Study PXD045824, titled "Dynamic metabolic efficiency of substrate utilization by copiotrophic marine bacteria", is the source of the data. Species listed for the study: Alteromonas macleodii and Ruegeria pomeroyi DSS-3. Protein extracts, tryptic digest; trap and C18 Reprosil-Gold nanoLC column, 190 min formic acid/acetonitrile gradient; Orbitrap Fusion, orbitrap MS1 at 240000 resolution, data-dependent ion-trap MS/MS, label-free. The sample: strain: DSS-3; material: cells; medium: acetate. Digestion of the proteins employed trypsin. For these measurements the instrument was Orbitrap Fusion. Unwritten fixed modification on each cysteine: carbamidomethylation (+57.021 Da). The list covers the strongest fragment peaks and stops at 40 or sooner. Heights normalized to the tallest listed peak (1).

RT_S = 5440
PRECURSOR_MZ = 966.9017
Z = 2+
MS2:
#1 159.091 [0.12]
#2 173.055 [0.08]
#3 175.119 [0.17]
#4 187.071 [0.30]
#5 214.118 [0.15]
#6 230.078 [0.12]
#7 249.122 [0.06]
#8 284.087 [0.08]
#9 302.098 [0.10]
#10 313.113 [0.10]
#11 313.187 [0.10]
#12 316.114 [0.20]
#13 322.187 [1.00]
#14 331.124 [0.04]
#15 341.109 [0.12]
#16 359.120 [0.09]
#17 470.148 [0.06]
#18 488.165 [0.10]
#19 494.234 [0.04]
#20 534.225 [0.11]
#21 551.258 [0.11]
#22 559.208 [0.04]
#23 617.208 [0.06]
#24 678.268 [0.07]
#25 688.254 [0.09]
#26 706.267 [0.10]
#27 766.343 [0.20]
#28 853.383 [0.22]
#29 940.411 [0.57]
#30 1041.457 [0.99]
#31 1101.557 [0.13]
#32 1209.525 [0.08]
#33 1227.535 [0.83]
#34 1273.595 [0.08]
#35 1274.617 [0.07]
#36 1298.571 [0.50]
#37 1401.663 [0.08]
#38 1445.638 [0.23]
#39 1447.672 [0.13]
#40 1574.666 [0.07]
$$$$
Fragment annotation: 175.119: y1 +R, 322.187: y2 +F, 494.234: y4 +GD, 551.258: y5 +G, 766.343: y7 +SQ, 853.383: y8 +S, 940.411: y9 +S, 1041.457: y10 +T, 1227.535: y11 +W, 1298.571: y12 +A, 1445.638: y13 +F, 1574.666: y14 +E, 173.055: b2 +GD, 230.078: b3 +G, 359.120: b4 +E, 488.165: b5 +E, 706.267: b7 +FA, 534.225: y5-NH3, 1209.525: y11-H2O, 341.109: b4-H2O, 470.148: b5-H2O, 688.254: b7-H2O, 331.124: a4, 678.268: a7, 187.071: int. GE, 284.087: int. DGE-H2O, 302.098: int. DGE, 316.114: int. GEE, 159.091: imm. W
Peptide: GDGEEFAWTSSSQGGDFR
Estimated confidence: 99%
Error: -1.7 ppm
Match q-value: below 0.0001
Source protein: DUF2125 domain-containing protein (SPO3441, Q5LMX1)
Protein positions: 264-281
Protein's organism: Ruegeria pomeroyi
Stretches of unproven order: G1-D2, S12-Q13, G15-D16